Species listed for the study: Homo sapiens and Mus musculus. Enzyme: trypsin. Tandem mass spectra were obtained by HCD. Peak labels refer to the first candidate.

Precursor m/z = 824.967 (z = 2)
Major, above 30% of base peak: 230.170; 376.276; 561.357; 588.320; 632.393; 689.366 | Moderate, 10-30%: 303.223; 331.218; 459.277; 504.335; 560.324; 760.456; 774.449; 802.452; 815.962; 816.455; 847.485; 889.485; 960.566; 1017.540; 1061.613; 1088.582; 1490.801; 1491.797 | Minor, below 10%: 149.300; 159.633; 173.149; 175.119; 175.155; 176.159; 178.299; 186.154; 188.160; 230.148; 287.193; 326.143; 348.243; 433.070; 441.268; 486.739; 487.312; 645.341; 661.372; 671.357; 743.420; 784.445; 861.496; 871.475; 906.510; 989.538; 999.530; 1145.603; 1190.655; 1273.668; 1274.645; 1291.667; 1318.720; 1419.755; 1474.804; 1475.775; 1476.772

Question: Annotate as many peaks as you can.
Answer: {"230.170": "intact tag", "376.276": "y1", "689.366": "b4", "561.357": "y3", "588.320": "b3", "632.393": "y4", "847.485": "y6", "331.218": "b1", "802.452": "b5", "459.277": "b2", "889.485": "b6", "1017.540": "b7", "1088.582": "b8", "303.223": "a1", "960.566": "y7", "560.324": "a3", "1061.613": "y8", "816.455": "p-NH3++", "760.456": "y5", "504.335": "y2", "815.962": "p-H2O++", "999.530": "b7-H2O", "661.372": "a4", "1273.668": "b10", "1145.603": "b9", "871.475": "b6-H2O", "743.420": "y5-NH3", "1318.720": "y10", "1190.655": "y9", "671.357": "b4-H2O", "784.445": "b5-H2O", "487.312": "y2-NH3", "441.268": "b2-H2O"}

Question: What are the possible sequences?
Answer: {"(tmt)-TQETLSQAGQK(tmt)": "confident"}